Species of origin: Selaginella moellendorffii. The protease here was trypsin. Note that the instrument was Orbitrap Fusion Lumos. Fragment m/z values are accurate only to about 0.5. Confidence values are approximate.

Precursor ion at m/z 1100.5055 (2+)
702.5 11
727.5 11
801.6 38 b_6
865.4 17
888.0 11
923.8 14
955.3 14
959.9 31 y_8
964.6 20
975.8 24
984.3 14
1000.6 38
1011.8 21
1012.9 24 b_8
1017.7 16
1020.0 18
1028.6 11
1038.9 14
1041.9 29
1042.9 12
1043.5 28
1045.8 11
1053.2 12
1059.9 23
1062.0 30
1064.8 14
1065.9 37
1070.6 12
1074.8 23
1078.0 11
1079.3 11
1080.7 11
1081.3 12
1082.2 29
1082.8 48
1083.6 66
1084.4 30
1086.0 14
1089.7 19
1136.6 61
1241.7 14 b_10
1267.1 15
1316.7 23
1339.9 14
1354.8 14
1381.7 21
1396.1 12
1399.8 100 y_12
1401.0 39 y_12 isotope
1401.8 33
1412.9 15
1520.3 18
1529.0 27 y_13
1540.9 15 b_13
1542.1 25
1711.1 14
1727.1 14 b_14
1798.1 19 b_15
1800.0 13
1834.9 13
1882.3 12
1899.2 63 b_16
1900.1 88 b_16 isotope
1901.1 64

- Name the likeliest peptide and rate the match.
  * YVDFFEPNTQAVEWATPW: 95%

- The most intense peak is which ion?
  That peak, m/z 1399.8, is y_12: the last 12 residues (PNTQAVEWATPW), charge 1+.